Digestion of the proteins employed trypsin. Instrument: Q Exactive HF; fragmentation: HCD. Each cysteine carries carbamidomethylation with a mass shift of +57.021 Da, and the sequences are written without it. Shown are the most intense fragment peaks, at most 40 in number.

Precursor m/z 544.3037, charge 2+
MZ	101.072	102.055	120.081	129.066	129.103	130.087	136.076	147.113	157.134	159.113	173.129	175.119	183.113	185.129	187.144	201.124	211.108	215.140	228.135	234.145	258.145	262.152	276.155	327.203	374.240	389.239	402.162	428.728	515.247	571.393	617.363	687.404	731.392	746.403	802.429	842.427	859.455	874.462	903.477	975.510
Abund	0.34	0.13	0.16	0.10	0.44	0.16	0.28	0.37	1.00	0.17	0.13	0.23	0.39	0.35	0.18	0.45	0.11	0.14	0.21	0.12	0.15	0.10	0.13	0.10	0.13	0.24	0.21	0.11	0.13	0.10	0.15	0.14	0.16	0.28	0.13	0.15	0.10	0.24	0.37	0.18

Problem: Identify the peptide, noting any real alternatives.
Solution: ALTDNAIIEK
Estimated probability: 99%

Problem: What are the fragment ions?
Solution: a2 (157.134) | y1-18 (129.103) | y8 (903.477) | y1 (147.113) | b2 (185.129) | y3 (389.239) | internal TDNA (402.162) | y1-17 (130.087) | y2-18 (258.145) | y6 (687.404) | y2 (276.155) | imm E (102.055) | y7 (802.429) | b5 (515.247)

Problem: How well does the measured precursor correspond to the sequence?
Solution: The theoretical value, m/z 544.3033, yields a relative error of +0.7 ppm.